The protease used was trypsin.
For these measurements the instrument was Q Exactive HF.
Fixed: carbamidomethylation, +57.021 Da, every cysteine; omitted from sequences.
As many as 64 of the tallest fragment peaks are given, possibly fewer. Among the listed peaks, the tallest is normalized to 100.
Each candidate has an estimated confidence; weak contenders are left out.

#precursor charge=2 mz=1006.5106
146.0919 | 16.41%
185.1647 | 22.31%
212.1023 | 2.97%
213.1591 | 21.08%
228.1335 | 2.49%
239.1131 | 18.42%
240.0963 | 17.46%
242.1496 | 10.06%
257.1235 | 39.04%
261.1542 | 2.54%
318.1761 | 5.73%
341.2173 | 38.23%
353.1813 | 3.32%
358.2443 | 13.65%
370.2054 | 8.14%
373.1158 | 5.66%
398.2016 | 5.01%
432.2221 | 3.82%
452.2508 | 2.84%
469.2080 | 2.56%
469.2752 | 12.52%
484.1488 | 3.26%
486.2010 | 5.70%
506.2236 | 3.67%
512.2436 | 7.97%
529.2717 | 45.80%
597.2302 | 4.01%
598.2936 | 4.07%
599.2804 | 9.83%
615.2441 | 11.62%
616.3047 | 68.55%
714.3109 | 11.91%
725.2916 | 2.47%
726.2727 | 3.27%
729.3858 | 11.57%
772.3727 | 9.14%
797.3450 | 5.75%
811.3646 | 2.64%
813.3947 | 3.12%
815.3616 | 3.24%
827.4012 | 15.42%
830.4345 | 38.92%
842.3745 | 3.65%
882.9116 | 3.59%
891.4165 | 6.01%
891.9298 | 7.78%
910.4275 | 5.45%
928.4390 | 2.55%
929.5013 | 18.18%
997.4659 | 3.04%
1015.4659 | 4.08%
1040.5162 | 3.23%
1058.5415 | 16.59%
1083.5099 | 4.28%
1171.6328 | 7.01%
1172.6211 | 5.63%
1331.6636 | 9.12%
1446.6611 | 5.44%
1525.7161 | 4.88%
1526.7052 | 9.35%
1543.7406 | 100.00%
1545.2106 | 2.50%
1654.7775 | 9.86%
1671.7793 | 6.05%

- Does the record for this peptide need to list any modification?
  Modified: yes (deamidation on N6).

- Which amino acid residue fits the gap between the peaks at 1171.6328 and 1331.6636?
  The step is 160.0308; cysteine (C) with carbamidomethylation has residue mass 160.0306 and matches it.

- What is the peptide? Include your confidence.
  VLQQPN[+0.9840]CLEVTISPNGNK [0.99]

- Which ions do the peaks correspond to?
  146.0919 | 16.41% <none>
185.1647 | 22.31% <a2>
212.1023 | 2.97% <internal-PN>
213.1591 | 21.08% <b2>
228.1335 | 2.49% <none>
239.1131 | 18.42% <none>
240.0963 | 17.46% <none>
242.1496 | 10.06% <internal-LQ>
257.1235 | 39.04% <internal-QQ>
261.1542 | 2.54% <y2>
318.1761 | 5.73% <y3>
341.2173 | 38.23% <b3>
353.1813 | 3.32% <none>
358.2443 | 13.65% <none>
370.2054 | 8.14% <internal-LQQ>
373.1158 | 5.66% <internal-PN[+0.9840]C>
398.2016 | 5.01% <none>
432.2221 | 3.82% <y4>
452.2508 | 2.84% <b4-NH3>
469.2080 | 2.56% <none>
469.2752 | 12.52% <b4>
484.1488 | 3.26% <none>
486.2010 | 5.70% <internal-PN[+0.9840]CL>
506.2236 | 3.67% <none>
512.2436 | 7.97% <y5-NH3>
529.2717 | 45.80% <y5>
597.2302 | 4.01% <none>
598.2936 | 4.07% <y6-H2O>
599.2804 | 9.83% <y6-NH3>
615.2441 | 11.62% <internal-PN[+0.9840]CLE>
616.3047 | 68.55% <y6>
714.3109 | 11.91% <internal-PN[+0.9840]CLEV>
725.2916 | 2.47% <none>
726.2727 | 3.27% <none>
729.3858 | 11.57% <y7>
772.3727 | 9.14% <y14++>
797.3450 | 5.75% <none>
811.3646 | 2.64% <none>
813.3947 | 3.12% <none>
815.3616 | 3.24% <none>
827.4012 | 15.42% <y15-H2O++>
830.4345 | 38.92% <y8>
842.3745 | 3.65% <none>
882.9116 | 3.59% <none>
891.4165 | 6.01% <y16-H2O++>
891.9298 | 7.78% <none>
910.4275 | 5.45% <none>
928.4390 | 2.55% <none>
929.5013 | 18.18% <y9>
997.4659 | 3.04% <none>
1015.4659 | 4.08% <none>
1040.5162 | 3.23% <none>
1058.5415 | 16.59% <y10>
1083.5099 | 4.28% <b9>
1171.6328 | 7.01% <y11>
1172.6211 | 5.63% <none>
1331.6636 | 9.12% <y12>
1446.6611 | 5.44% <none>
1525.7161 | 4.88% <y14-H2O>
1526.7052 | 9.35% <y14-NH3>
1543.7406 | 100.00% <y14>
1545.2106 | 2.50% <none>
1654.7775 | 9.86% <y15-NH3>
1671.7793 | 6.05% <none>